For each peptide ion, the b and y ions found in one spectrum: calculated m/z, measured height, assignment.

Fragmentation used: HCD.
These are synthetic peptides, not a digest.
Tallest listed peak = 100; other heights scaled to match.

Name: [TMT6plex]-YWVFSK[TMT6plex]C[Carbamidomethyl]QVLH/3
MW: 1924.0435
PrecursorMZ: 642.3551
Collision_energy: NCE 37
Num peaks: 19
156.077 100 y1
269.161 24 y2
368.229 2 y3
393.234 14 b1
550.808 1 y7^2
579.313 19 b2
624.342 1 y8^2
635.373 25 b6^2
656.318 1 y5
673.876 1 y9^2
678.381 25 b3
715.389 20 b7^2
766.916 2 y10^2
779.418 75 b8^2
825.450 6 b4
828.952 38 b9^2
885.494 18 b10^2
912.482 2 b5
1100.608 1 y7

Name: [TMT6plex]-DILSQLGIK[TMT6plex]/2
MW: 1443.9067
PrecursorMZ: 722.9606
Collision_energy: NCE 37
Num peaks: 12
330.236 30 y4^2
376.276 72 y1
458.281 100 b2
546.381 51 y3
571.365 38 b3
658.397 25 b4
659.465 19 y4
786.456 38 b5
874.556 22 y6
899.540 37 b6
987.640 9 y7
1069.646 6 b8

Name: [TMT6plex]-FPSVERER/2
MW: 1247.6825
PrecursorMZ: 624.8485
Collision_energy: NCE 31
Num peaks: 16
175.119 100 y1
304.162 12 y2
377.239 99 b1
436.733 20 y7^2
460.263 22 y3
473.271 10 b6^2
474.291 3 b2
537.793 43 b7^2
561.323 6 b3
589.305 8 y4
660.392 9 b4
775.406 5 y6
789.434 29 b5
872.458 94 y7
945.536 8 b6
1074.578 73 b7

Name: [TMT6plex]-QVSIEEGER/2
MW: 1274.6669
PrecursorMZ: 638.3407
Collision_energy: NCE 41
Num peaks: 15
175.119 97 y1
304.162 4 y2
358.229 100 b1
361.183 81 y3
457.297 41 b2
490.226 51 y4
544.329 70 b3
619.268 10 y5
657.413 40 b4
732.352 10 y6
786.456 53 b5
819.384 39 y7
915.498 20 b6
918.453 43 y8
972.520 18 b7

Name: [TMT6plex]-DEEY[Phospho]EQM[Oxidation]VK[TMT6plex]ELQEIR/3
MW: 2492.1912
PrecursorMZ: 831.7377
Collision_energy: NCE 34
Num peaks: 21
175.119 58 y1
288.203 100 y2
345.197 48 b1
417.246 9 y3
474.240 17 b2
545.304 7 y4
572.848 17 y7^2
603.282 20 b3
622.382 17 y8^2
658.388 23 y5
695.900 4 y9^2
759.929 8 y10^2
787.431 13 y6
853.891 6 b9^2
918.412 6 b10^2
974.954 4 b11^2
975.355 12 b5
1038.984 4 b12^2
1103.505 11 b13^2
1160.047 8 b14^2
1243.757 2 y8

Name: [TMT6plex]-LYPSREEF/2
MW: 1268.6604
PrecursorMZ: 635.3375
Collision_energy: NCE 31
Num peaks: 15
166.086 22 y1
295.129 3 y2
343.254 73 b1
423.755 42 b5^2
424.171 2 y3
488.277 25 b6^2
506.318 100 b2
552.798 94 b7^2
580.273 4 y4
603.370 9 b3
667.305 5 y5
690.402 24 b4
764.357 83 y6
927.421 93 y7
1104.589 2 b7

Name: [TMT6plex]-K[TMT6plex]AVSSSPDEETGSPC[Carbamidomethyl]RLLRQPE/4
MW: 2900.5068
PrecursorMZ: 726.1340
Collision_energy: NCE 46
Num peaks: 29
148.060 10 y1
245.113 58 y2
294.218 35 b1^2
329.736 48 b2^2
379.270 45 b3^2
390.213 3 y9^3
422.786 36 b4^2
466.302 48 b5^2
509.818 62 b6^2
529.273 14 y4
584.816 8 y9^2
587.428 22 b1
615.858 100 b8^2
642.357 10 y5
656.843 8 y11^2
658.465 16 b2
680.380 35 b9^2
707.367 17 y12^2
744.901 9 b10^2
755.441 16 y6
757.534 9 b3
771.888 12 y13^2
836.410 20 y14^2
844.566 4 b4
893.923 4 y15^2
931.598 7 b5
942.449 5 y16^2
1018.630 5 b6
1072.997 4 y19^2

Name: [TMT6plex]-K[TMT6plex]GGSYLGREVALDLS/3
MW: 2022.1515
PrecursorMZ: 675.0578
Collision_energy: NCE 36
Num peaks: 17
106.050 9 y1
219.134 17 y2
294.218 9 b1^2
322.728 4 b2^2
351.239 4 b3^2
394.755 9 b4^2
476.287 17 b5^2
532.829 17 b6^2
561.340 9 b7^2
639.390 9 b8^2
703.911 9 b9^2
753.446 9 b10^2
788.964 30 b11^2
845.506 17 b12^2
902.494 9 y8
903.020 100 b13^2
959.516 9 y9

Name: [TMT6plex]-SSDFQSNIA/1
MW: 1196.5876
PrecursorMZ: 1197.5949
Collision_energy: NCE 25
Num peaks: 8
317.202 7 b1
404.234 8 b2
519.261 66 b3
666.330 25 b4
794.388 51 b5
881.420 30 b6
995.463 70 b7
1108.547 100 b8